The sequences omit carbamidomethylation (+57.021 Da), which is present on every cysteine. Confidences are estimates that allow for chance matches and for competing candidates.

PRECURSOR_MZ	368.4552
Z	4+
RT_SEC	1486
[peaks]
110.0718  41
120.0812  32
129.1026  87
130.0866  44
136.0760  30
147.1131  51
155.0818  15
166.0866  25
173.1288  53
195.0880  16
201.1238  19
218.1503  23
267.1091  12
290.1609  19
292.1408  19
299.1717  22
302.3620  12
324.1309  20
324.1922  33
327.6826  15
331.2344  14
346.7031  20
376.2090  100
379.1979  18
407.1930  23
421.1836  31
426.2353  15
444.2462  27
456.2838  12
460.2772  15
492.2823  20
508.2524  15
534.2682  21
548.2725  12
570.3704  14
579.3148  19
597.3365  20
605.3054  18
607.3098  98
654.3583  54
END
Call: SLKDYLPGHELAK [confident]
Monoisotopic mass: 1469.7878 Da
Mass error: +2.6 ppm
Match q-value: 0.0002
Measured neutral mass: 1469.792 Da
Termini: one end was not made by the enzyme
Residues whose order the peaks leave open: S1-L2, K3-D4
Explained peaks:
y(7)^2: 376.21
b(5): 607.31
y(1)-H2O: 129.10
y(6): 654.36
a(2): 173.13
y(1): 147.11
y(1)-NH3: 130.09
imm. H: 110.07
PGHE internal: 421.18
imm. Y: 136.08
b(4): 444.25
y(2): 218.15
KDY internal: 407.19
y(5)^2: 299.17
PGHEL internal: 534.27
y(5): 597.34
GHE internal: 324.13
b(2): 201.12
a(5): 579.31
PGH internal: 292.14
PGHELA internal: 605.31
GH internal: 195.09
b(4)-H2O: 426.24
PG internal: 155.08
y(4): 460.28
y(6)^2: 327.68
y(3): 331.23
HE internal: 267.11

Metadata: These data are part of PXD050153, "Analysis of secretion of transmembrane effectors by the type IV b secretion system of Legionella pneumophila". Origin (species): Legionella pneumophila. The peptides come from proteins digested with trypsin. Instrument: Q Exactive, HCD.